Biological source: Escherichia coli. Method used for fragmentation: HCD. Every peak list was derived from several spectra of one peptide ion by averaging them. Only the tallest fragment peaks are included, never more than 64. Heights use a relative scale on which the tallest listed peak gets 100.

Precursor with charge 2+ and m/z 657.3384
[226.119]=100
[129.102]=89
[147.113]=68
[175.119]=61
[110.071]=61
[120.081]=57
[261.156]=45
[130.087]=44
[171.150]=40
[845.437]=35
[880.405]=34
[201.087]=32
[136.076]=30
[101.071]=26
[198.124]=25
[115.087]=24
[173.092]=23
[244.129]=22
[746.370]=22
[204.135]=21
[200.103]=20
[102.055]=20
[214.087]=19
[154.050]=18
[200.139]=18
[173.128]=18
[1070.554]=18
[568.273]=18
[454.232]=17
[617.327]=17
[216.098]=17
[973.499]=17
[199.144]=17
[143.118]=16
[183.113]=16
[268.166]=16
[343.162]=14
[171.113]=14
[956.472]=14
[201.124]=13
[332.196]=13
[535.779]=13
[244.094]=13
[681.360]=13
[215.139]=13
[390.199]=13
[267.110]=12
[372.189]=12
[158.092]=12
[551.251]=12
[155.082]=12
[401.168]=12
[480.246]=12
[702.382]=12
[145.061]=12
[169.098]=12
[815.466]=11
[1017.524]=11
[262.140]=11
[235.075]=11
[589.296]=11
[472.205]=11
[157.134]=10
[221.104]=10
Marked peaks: {"147.113": "y1", "261.156": "y2", "390.199": "y3", "617.327": "y5", "746.370": "y6", "845.437": "y7", "973.499": "y8", "1070.554": "y9", "535.779": "y9²⁺", "145.061": "b2", "244.129": "b3", "129.102": "y1-H2O", "130.087": "y1-NH3", "372.189": "y3-H2O", "956.472": "y8-NH3", "226.119": "b3-H2O", "343.162": "int. VEN", "454.232": "int. PQVE", "568.273": "int. PQVEN", "681.360": "int. PQVENL", "101.071": "immonium Q", "102.055": "immonium E"}
Proposed sequence: SGVPQVENLENK
Posterior probability: 99%
Could also be: none
Modifications: none; Elemental formula: C55H92N16O21; Calculated mass: 1312.6623 Da; Intensity explained: 44%; Backbone bonds with an ion: 9 of 11; Protein match: Argininosuccinate synthase (argG, P0A6E4)